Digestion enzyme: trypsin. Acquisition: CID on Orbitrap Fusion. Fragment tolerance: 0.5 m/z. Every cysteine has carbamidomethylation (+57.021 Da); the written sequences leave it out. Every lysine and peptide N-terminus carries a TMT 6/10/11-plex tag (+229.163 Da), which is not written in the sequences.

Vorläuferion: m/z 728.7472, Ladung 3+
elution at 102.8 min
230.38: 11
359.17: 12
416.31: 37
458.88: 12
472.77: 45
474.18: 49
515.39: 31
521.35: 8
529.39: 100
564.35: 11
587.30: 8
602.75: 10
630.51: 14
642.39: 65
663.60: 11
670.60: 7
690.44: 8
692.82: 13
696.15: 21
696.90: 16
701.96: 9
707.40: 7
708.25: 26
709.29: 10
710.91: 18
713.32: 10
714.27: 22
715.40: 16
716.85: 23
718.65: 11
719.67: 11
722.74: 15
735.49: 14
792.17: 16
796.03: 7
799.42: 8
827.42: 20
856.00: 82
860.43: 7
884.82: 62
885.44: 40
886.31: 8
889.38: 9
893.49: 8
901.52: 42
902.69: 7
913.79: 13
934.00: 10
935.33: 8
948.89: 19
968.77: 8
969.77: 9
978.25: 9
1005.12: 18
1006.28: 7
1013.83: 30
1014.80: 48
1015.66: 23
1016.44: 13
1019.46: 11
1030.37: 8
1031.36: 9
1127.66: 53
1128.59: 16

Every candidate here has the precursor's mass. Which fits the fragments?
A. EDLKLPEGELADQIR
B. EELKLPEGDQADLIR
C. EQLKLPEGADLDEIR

Answer A: EDLKLPEGELADQIR. Totals of matched b and y ions: 24 for A, 10 for B and 8 for C.

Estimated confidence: secure, 99%
Labelled peaks: 529.39 b5^2+, 856.00 y13^2+, 642.39 b7^2+, 884.82 b12^2+, 1127.66 y10, 474.18 b2, 472.77 b4^2+, 901.52 y8, 416.31 y3, 827.42 b11^2+ or y7-NH3, 1128.59 y10 isotope, 792.17 b10^2+, 735.49 b9^2+, 913.79 y14^2+, 359.17 b1, 564.35 y10^2+, 587.30 b3, 1030.37 y9, 799.42 y12^2+, 902.69 y8 isotope